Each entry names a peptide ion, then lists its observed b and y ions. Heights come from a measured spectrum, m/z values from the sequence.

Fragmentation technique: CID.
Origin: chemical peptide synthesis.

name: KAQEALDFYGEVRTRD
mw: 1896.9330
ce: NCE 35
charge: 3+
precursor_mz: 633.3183
mz: [885.426,571.783,849.908,785.878,721.357,685.839,756.389,323.685,832.427,498.249,903.457,754.381,391.194,1142.559,528.278,416.717,1252.584,646.363,200.139,562.275,547.295,882.955,457.241,328.198,641.362,775.406,804.904,1066.520,388.206,290.146,452.232,995.490,676.330,229.124,629.297,274.151,321.184,196.100,1123.542,1257.586,1370.670]
y: [1.00,0.74,0.36,0.33,0.29,0.14,0.14,0.09,0.03,0.03,0.02,0.02,0.02,0.02,0.02,0.02,0.02,0.01,0.01,0.01,0.01,0.01,0.01,0.01,0.01,0.01,0.01,0.01,0.01,0.01,0.01,0.01,0.01,0.01,0.01,0.01,0.01,0.01,0.01,0.01,0.01]
assignment: ["y15++","y9++","y14++","y13++","y12++","y11++","b7","y5++","y7","y8++","b8","b13++","y3","y9","b5","y7++","b11","y5","b2","b10++","y4","b15++","b4","b3","b6","y6","b14++","b9","y6++","y2","b8++","y8","b12++","b4++","y10++","y4++","b6++","y3++","b10","y10","y11"]

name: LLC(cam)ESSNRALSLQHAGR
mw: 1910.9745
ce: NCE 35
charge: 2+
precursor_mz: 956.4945
mz: [768.411,440.236,1472.753,881.495,840.928,1144.578,869.439,568.295,690.313,1344.694,681.379,805.409,611.842,843.410,952.532,1737.870,554.820,603.281,1231.610,899.952,763.395,736.880,1031.494,804.356,655.358,441.251,1609.812,387.206,516.249,516.251,303.178,1309.708,616.309,1108.633,960.457,1680.849,1222.676,1396.740,1685.814]
y: [1.00,0.35,0.30,0.29,0.28,0.24,0.21,0.20,0.20,0.20,0.19,0.17,0.16,0.12,0.10,0.10,0.09,0.09,0.07,0.07,0.07,0.07,0.06,0.06,0.06,0.06,0.04,0.04,0.03,0.03,0.03,0.02,0.02,0.02,0.02,0.02,0.01,0.01,0.01]
assignment: ["y7","y4","b13","y8","b15++","b10","b16++","y5","b6","b12","y6","b14++","y11++","y15++","y9","b16","y10++","b5","b11","y16++","y14++","b13++","b9","b7","y12++","y8++","b14","b3","b4","b9++","y3","y12","b11++","y10","b8","b15","y11","y13","y15"]

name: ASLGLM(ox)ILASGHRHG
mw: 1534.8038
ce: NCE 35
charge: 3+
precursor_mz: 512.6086
mz: [632.833,689.375,604.322,506.258,732.891,547.780,361.178,325.660,329.182,442.266,417.720,159.076,272.160,563.280,650.312,702.385,185.103,369.199,213.098,721.349,589.301,584.313,662.364,730.893,282.143,815.470,834.433,886.507,1167.619,973.539]
y: [1.00,0.69,0.16,0.15,0.10,0.10,0.03,0.03,0.02,0.02,0.02,0.02,0.01,0.01,0.01,0.01,0.01,0.01,0.01,0.01,0.01,0.01,0.01,0.01,0.01,0.01,0.01,0.01,0.01,0.01]
assignment: ["y12++","y13++","y11++","y4","y14++","y10++","y7++","y6++","b4","b5","y8++","b2","b3","y5","y6","b7","y3++","y3","y2","y7","b6","b12++","b13++","b14++","y5++","b8","y8","b9","b12","b10"]

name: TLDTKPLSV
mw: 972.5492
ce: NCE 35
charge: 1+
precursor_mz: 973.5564
mz: [644.398,431.214,856.477,559.309,769.445,415.255,759.425,543.350,330.166,656.361,872.509,318.202]
y: [1.00,0.74,0.65,0.48,0.43,0.37,0.26,0.17,0.11,0.07,0.01,0.01]
assignment: ["y6","b4","b8","b5","b7","y4","y7","y5","b3","b6","y8","y3"]

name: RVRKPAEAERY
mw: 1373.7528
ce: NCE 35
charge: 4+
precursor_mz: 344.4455
mz: [303.519,538.262,467.225,398.567,419.256,270.690,354.735,338.182,279.840,269.635,206.643,236.826,454.775,182.081,319.216,334.156,667.305,412.278,540.373,519.296,256.177,213.147,418.201,346.533,138.097,482.248,406.891,369.674,609.833,373.868,180.796,637.426,738.342,560.299,169.595]
y: [1.00,0.30,0.27,0.24,0.21,0.19,0.15,0.13,0.11,0.07,0.04,0.04,0.04,0.03,0.03,0.03,0.02,0.01,0.01,0.01,0.01,0.01,0.01,0.01,0.01,0.01,0.01,0.01,0.01,0.01,0.01,0.01,0.01,0.01,0.01]
assignment: ["b8+++","y4","y3","b10+++","b7++","b4++","b6++","y2","b7+++","y4++","b3++","b6+++","b8++","y1","b5++","y5++","y5","b3","b4","b9++","b2","b5+++","y7++","b9+++","b3+++","y8++","y10+++","y6++","y10++","y9+++","b4+++","b5","y6","y9++","y2++"]

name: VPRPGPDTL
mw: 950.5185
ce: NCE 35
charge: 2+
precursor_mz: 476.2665
mz: [426.732,410.719,360.195,599.304,719.383,353.230,233.150,820.431,852.457,755.405,254.156,507.304,445.229,197.128,450.282,302.682,604.357,378.206,502.251,348.177]
y: [1.00,0.90,0.60,0.57,0.52,0.37,0.27,0.18,0.17,0.13,0.11,0.08,0.05,0.03,0.02,0.01,0.01,0.01,0.01,0.01]
assignment: ["y8++","b8++","b7++","y6","b7","b3","y2","b8","y8","y7","b5++","b5","y4","b2","b4","b6++","b6","y7++","y5","y3"]

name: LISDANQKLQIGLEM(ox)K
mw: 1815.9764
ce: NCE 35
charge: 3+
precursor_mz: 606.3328
mz: [795.911,593.296,556.309,694.882,706.380,227.175,659.363,852.453,752.395,834.439,500.271,536.275,538.313,835.943,641.362,492.280,762.425,870.468,294.148,983.552,429.234,353.694,474.265,1111.611,314.207,742.373,423.191,947.523,612.851,697.904,417.723,435.738,614.314,1075.618,212.099,297.152,1203.677,1224.695,1281.716,1394.800]
y: [1.00,0.07,0.05,0.05,0.05,0.04,0.04,0.03,0.03,0.02,0.01,0.01,0.01,0.01,0.01,0.01,0.01,0.01,0.01,0.01,0.01,0.01,0.01,0.01,0.01,0.01,0.01,0.01,0.01,0.01,0.01,0.01,0.01,0.01,0.01,0.01,0.01,0.01,0.01,0.01]
assignment: ["y14++","y5","b10++","y12++","y6","b2","y11++","y15++","y13++","y7","b5","y4","y9++","b15++","b12++","b9++","b14++","b8","y2","b9","b4","y6++","y8++","b10","b3","b7","y3","y8","b11++","b13++","y7++","b8++","b6","y9","y3++","y5++","y10","b11","b12","b13"]

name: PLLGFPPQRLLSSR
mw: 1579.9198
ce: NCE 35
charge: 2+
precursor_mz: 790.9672
mz: [527.312,685.899,1053.616,528.318,742.441,629.357,575.351,1406.815,381.250,660.395,1232.751,1006.583,600.846,625.371,462.267,1119.667,560.337,703.911,731.452,324.228,1319.783,478.785,616.879,349.183,956.564,1257.706,850.482,859.511,722.424,1200.685,262.151,430.259,1370.790,1483.874]
y: [1.00,0.84,0.75,0.65,0.51,0.49,0.49,0.40,0.40,0.39,0.38,0.30,0.27,0.25,0.24,0.24,0.22,0.21,0.20,0.20,0.19,0.18,0.18,0.16,0.15,0.13,0.10,0.08,0.08,0.08,0.07,0.06,0.06,0.01]
assignment: ["y9++","y12++","y9","b5","y13++","y11++","y5","b13","b4","b12++","b11","b9","y10++","b6","y4","b10","b10++","b13++","y6","b3","b12","y8++","b11++","y3","y8","y11","b8","y7","b7","y10","y2","y7++","y12","y13"]

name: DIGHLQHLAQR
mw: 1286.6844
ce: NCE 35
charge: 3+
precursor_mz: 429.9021
mz: [530.294,374.215,401.204,487.299,457.746,501.783,312.682,229.118,624.358,801.400,303.178,664.341,493.264,536.283,423.199,865.500,752.416,376.712,244.153,175.119,557.294,286.140,433.254,586.836,332.674,212.103,152.092,985.521,914.484]
y: [1.00,0.15,0.11,0.09,0.09,0.08,0.05,0.05,0.03,0.02,0.02,0.02,0.02,0.02,0.02,0.01,0.01,0.01,0.01,0.01,0.01,0.01,0.01,0.01,0.01,0.01,0.01,0.01,0.01]
assignment: ["y9++","y3","b7++","y4","b8++","y8++","y5++","b2","y5","b7","y2","b6","b9++","b5","b4","y7","y6","y6++","y4++","y1","b10++","b3","y7++","y10++","b6++","b4++","y2++","b9","b8"]

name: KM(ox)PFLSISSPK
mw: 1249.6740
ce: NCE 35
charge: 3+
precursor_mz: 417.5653
mz: [309.676,618.346,360.691,633.343,531.314,520.259,460.749,317.175,244.166,720.375,266.160,331.198,561.797,418.230,366.219,552.792,504.265,488.279,147.113,276.138,373.190,439.753,731.430,209.618,187.099,833.459,166.102,417.233,1007.523,920.491]
y: [1.00,0.90,0.72,0.64,0.55,0.53,0.39,0.38,0.35,0.32,0.26,0.22,0.15,0.15,0.15,0.09,0.08,0.08,0.07,0.05,0.03,0.02,0.02,0.02,0.01,0.01,0.01,0.01,0.01,0.01]
assignment: ["y6++","y6","b6++","b5","y5","b4","b8++","b5++","y2","b6","y5++","y3","y10++","y4","y7++","b10++","b9++","y9++","y1","b2","b3","y8++","y7","y4++","b3++","b7","y3++","b7++","b9","b8"]

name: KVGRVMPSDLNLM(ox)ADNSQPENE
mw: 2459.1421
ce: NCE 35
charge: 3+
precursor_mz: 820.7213
mz: [986.983,488.199,1100.030,729.384,1157.052,655.866,922.953,764.902,599.324,1003.396,671.402,542.303,879.437,336.205,1150.432,262.103,485.761,932.359,1035.509,970.514,616.257,1377.559,1166.531,540.362,703.289,1116.997,1083.598,1263.516,1490.643,768.455,1789.755,1088.486,391.146,441.293,384.731,1197.641,1605.670,285.192,428.247,855.487,1643.824,1310.725,1457.760,1692.702,1757.867]
y: [1.00,0.26,0.19,0.08,0.06,0.06,0.05,0.05,0.03,0.03,0.03,0.02,0.02,0.02,0.02,0.02,0.02,0.01,0.01,0.01,0.01,0.01,0.01,0.01,0.01,0.01,0.01,0.01,0.01,0.01,0.01,0.01,0.01,0.01,0.01,0.01,0.01,0.01,0.01,0.01,0.01,0.01,0.01,0.01,0.01]
assignment: ["b18++","y4","b20++","b13++","b21++","b12++","b17++","b14++","b11++","y9","b6","b10++","b16++","b6++","y10","y2","b9++","y8","b19++","b9","y5","y12","y21++","b5","y6","y20++","b10","y11","y13","b7","y16","y19++","y3","b4","b7++","b11","y14","b3","b8++","b8","b15","b12","b13","y15","b16"]

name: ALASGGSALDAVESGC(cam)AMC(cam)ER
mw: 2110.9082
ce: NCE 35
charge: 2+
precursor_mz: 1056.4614
mz: [1099.396,970.354,1384.529,883.322,1198.465,1269.502,1013.526,1497.613,1142.569,666.270,843.421,1568.650,964.401,1648.731,595.233,464.192,826.300,1229.601,928.882,914.458,728.394,1446.653,1517.690,1937.804,1655.682,615.310,885.366,1712.704,1769.725,1286.622,544.273,692.768,1808.761,1020.943,856.855,457.241,1856.757,400.219,304.162,828.345,1927.794,784.829,749.310,635.255]
y: [1.00,0.69,0.55,0.42,0.40,0.36,0.30,0.29,0.20,0.16,0.16,0.14,0.13,0.13,0.13,0.13,0.12,0.12,0.12,0.11,0.09,0.08,0.08,0.06,0.05,0.05,0.04,0.04,0.04,0.04,0.03,0.03,0.02,0.02,0.01,0.01,0.01,0.01,0.01,0.01,0.01,0.01,0.01,0.01]
assignment: ["y9","y8","y12","y7","y10","y11","b12","y13","b13","y5","b10","y14","y19++","b18","y4","y3","y6","b14","y18++","b11","b9","b16","b17","b20","y15","b8","y17++","y16","y17","b15","b7","y12++","b19","y20++","y16++","b6","y18","b5","y2","y15++","y19","y14++","y13++","y11++"]

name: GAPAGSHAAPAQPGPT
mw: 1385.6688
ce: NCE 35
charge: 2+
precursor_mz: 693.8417
mz: [1016.491,371.193,720.342,667.341,629.812,888.432,217.118,1170.565,499.251,649.305,634.313,585.786,274.140,738.378,557.275,817.395,1090.528,578.268,809.415,1033.506,297.156,570.288,508.749,946.474,665.331,354.177,441.209,226.119,1113.544,581.286,517.257,545.767,325.156,1161.565,409.201,1258.617]
y: [1.00,0.57,0.49,0.42,0.10,0.09,0.07,0.06,0.04,0.04,0.03,0.03,0.02,0.02,0.02,0.01,0.01,0.01,0.01,0.01,0.01,0.01,0.01,0.01,0.01,0.01,0.01,0.01,0.01,0.01,0.01,0.01,0.01,0.01,0.01,0.01]
assignment: ["b12","y4","b9","y7","y14++","b11","y2","b14","y5","b8","b15++","b14++","y3","y8","b13++","b10","y12","b7","y9","y11","b4","y6","b12++","y10","y15++","b5","b6","b3","b13","y13++","y11++","y12++","b8++","y13","b10++","y14"]